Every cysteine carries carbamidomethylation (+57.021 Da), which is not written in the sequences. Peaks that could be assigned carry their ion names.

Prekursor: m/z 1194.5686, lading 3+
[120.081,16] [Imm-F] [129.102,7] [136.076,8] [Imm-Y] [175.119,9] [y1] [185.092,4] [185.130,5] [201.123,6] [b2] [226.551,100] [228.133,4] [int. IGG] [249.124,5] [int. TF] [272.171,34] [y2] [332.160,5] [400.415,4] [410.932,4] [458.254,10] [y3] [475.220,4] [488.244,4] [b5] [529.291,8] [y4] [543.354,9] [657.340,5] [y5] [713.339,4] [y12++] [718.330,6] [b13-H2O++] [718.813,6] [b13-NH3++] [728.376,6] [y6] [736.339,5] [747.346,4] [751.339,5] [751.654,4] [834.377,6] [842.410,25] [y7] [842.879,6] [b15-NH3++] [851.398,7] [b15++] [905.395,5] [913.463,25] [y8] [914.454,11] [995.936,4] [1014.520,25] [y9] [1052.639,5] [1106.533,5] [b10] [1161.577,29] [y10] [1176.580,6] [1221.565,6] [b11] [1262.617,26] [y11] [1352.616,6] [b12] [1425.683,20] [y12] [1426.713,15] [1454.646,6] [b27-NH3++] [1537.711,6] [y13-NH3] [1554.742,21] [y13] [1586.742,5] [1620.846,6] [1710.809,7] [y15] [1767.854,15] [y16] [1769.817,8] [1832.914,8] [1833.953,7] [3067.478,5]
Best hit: LSTADFDKLDDMTFTIGGVEYTFTANAQAWPR
Match probability: 99%
Molecular formula: C161H237N39O52S
Calculated mass: 3580.6821 Da
Intensity explained: 59%

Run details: Derived from Fomitopsis pinicola. The peptides come from proteins digested with trypsin. The instrument used was Orbitrap Exploris 480.